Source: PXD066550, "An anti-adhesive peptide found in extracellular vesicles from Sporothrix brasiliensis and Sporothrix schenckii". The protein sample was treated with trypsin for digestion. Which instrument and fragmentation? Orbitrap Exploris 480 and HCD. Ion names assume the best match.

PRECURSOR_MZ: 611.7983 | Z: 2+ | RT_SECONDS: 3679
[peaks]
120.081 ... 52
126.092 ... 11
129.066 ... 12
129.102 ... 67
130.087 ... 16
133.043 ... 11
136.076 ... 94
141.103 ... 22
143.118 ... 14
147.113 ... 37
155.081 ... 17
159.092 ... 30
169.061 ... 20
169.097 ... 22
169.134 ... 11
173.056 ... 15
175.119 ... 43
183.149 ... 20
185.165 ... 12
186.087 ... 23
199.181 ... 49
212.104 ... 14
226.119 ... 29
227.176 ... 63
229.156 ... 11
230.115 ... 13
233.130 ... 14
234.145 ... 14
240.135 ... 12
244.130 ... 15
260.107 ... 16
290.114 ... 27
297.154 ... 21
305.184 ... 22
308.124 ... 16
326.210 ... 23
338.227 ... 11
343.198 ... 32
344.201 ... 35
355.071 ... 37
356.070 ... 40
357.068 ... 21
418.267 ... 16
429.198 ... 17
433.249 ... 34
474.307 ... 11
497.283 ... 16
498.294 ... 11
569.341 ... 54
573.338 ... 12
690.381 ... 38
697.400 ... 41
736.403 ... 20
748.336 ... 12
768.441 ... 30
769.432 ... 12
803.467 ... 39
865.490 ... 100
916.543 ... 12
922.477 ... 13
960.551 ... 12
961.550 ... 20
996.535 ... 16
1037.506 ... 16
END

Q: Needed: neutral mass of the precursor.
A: Using (m/z − 1.00728) × 2, the mass is 1221.582 Da.

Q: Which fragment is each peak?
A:
| m/z | ion |
|---|---|
| 129.102 | y1-H2O |
| 130.087 | y1-NH3 |
| 136.076 | immonium Y |
| 147.113 | y1 |
| 159.092 | immonium W |
| 169.061 | b2-NH3 |
| 186.087 | b2 |
| 573.338 | y6 |
| 736.403 | y7 |
| 922.477 | y8 |
| 1037.506 | y9 |

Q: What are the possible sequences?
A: GQDWYNLAGAK 99%

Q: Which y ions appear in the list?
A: y1, y6, y7, y8 and y9.

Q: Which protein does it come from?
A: Tricalbin-2 (TCB2, A0ABP0AS61, Sporothrix eucalyptigena), residues 694 to 704 (other genes whose proteins hold it: 1).